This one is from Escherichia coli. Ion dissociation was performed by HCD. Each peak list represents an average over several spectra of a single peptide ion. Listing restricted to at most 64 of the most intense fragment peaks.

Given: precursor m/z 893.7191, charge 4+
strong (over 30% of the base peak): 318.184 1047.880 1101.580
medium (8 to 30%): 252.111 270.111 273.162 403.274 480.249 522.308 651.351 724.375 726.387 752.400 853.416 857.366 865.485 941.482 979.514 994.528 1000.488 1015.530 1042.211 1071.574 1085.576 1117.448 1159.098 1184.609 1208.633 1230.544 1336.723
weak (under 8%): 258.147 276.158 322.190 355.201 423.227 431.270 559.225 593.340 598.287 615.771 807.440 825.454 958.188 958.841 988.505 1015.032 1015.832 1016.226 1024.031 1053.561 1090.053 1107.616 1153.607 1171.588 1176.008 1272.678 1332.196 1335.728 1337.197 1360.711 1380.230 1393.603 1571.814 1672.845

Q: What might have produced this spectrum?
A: LGFLPGDLSQKVDPYLRPLYDALFEMLGFEK
Reliability: high

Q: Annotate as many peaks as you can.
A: 258.15: y2-H2O; 270.11: int. PGD; 276.16: y2; 318.18: b3; 403.27: a4; 423.23: y3; 431.27: b4; 480.25: y4; 593.34: y5; 598.29: int. PGDLSQ; 724.38: y6; 853.42: y7; 958.19: y24 3+; 1000.49: y8; 1015.53: y26 3+; 1047.88: y27 3+; 1085.58: y28 3+; 1101.58: y18 2+; 1153.61: y30 3+; 1159.10: y19 2+; 1184.61: y10; 1208.63: y20 2+; 1272.68: y21 2+; 1336.72: y22 2+; 1380.23: y23 2+; 1672.85: y14

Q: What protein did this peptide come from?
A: PhoH-like protein (ybeZ, P0A9K3), residues 181 to 211.

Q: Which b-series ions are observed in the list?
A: b3 and b4.